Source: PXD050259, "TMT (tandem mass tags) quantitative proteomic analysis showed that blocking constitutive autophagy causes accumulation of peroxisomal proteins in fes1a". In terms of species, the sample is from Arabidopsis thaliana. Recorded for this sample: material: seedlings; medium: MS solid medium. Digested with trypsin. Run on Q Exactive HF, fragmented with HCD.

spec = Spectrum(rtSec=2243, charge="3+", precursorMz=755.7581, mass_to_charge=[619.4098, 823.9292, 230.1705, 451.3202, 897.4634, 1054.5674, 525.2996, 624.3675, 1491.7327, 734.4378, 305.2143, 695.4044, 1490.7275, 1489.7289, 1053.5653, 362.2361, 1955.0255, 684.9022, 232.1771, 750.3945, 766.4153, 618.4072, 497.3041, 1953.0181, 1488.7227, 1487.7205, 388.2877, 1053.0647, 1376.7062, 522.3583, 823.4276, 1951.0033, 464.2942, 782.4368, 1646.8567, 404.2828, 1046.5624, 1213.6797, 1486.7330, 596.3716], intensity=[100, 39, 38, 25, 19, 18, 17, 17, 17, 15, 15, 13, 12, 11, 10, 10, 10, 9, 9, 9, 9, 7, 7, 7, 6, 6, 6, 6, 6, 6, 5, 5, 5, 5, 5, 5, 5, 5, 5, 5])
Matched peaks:
y1 +K[+304.2071]: 451.3202
y2 +A: 522.3583
y3 +P: 619.4098
y4 +D: 734.4378
y7 2+ +SK[+304.2071]D: 684.9022
b1 +[+304.2071]-G: 362.2361
b2 +Y: 525.2996
b3 +V: 624.3675
b4 +A: 695.4044
b5 +S: 782.4368
b6 +N[+0.9840]: 897.4634
b9 2+ +SK[+304.2071]D: 766.4153
b10 +D: 1646.8567
b10 2+: 823.9292
a2: 497.3041
a3: 596.3716
int(N[+0.9840]SK[+304.2071]D): 750.3945
cleaved tag: 305.2143
Best candidate: [+304.2071]-GYVASN[+0.9840]SK[+304.2071]DDPAK[+304.2071]
Confidence in the match: confident
Modifications: a TMTpro tag on the N-terminus, deamidation on N6, a TMTpro tag on K8 and a TMTpro tag on K13 | Elemental formula: C81[13C]21H164N18[15N]6O32 | Mass error: +2.4 ppm | Intensity explained: 62% | Backbone bonds with an ion: 10 of 12 | Neutral mass: 2264.252 Da